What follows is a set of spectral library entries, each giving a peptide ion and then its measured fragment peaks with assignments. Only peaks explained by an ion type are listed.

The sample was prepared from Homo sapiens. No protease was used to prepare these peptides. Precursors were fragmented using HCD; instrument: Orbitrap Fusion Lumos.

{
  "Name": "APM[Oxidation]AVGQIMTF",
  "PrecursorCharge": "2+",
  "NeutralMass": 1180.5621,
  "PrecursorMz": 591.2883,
  "mz_values": [120.08,166.09,249.12,267.13,380.16,387.17,415.20,486.24,671.32,784.40],
  "intensity_values": [100,73,25,70,17,23,23,32,72,66],
  "annotation": ["immonium F","y1","y2-H2O","y2","y3-H2O","b4","PM[Oxidation]AV internal","b5","b7","b8"]
}
Probability: 99%

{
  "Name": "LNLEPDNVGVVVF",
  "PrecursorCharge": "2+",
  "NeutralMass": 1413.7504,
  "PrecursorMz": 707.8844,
  "mz_values": [120.08,166.09,171.15,199.14,228.13,256.17,265.15,327.13,341.22,355.23,357.18,426.20,470.26,483.22,582.29,664.33,796.39,878.43,935.45,952.47,1034.52,1051.54,1133.59,1150.61,1170.59],
  "intensity_values": [50,78,33,29,88,22,100,31,39,16,23,37,35,15,38,27,28,14,47,62,72,70,20,19,34],
  "annotation": ["immonium F","y1","VV-CO internal","VV internal","b2","VGV internal","y2","PDN internal","b3","VGVV internal","NLE internal","PDNV internal","b4","PDNVG internal","PDNVGV internal","b6-H2O","b7","b8-NH3","b9-NH3","b9","b10-NH3","b10","b11-NH3","b11","y11-NH3"]
}
Probability: 99%

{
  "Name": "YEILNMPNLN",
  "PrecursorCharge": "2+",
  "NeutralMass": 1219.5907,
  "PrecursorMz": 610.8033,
  "mz_values": [133.06,136.08,199.18,212.10,227.18,228.13,229.12,246.14,265.12,293.11,325.19,341.22,406.20,440.21,457.24,519.28,588.28,616.30,633.33,747.33,764.37,975.46],
  "intensity_values": [73,48,18,64,13,24,8,19,35,100,37,16,41,43,85,10,15,12,15,10,30,7],
  "annotation": ["y1","immonium Y","IL-CO internal","PN internal","IL internal","y2-H2O","y2-NH3","y2","a2","b2","PNL internal","ILN internal","b3","y4-NH3","y4","b4","y5","b5-NH3","b5","b6-NH3","b6","b8"]
}
Probability: 99%

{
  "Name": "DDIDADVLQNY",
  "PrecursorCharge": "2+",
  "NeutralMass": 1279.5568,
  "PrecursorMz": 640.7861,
  "mz_values": [136.08,182.08,231.06,279.10,296.12,302.10,344.15,401.17,406.17,459.17,645.24,744.31],
  "intensity_values": [100,79,52,35,43,42,29,35,27,30,49,47],
  "annotation": ["immonium Y","y1","b2","y2-NH3","y2","DAD internal","b3","DADV internal","y3-H2O","b4","b6","b7"]
}
Probability: 99%

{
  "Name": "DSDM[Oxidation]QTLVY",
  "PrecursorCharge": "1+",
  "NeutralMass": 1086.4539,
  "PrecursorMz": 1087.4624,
  "mz_values": [318.09,350.10,359.14,377.15,391.13,447.12,465.13,478.16,529.19,593.19,630.24,676.22,677.21,694.23,743.32,789.31,807.31],
  "intensity_values": [72,26,42,24,36,39,92,22,32,36,36,100,24,65,23,59,22],
  "annotation": ["b3","SDM[Oxidation] internal","M[Oxidation]QT-H2O internal","M[Oxidation]QT internal","DM[Oxidation]Q internal","b4-H2O","b4","SDM[Oxidation]Q internal","b5-CH4SO","b5","b6-CH4SO","b6-H2O","b6-NH3","b6","b7-CH4SO","b7-H2O","b7"]
}
Probability: 99%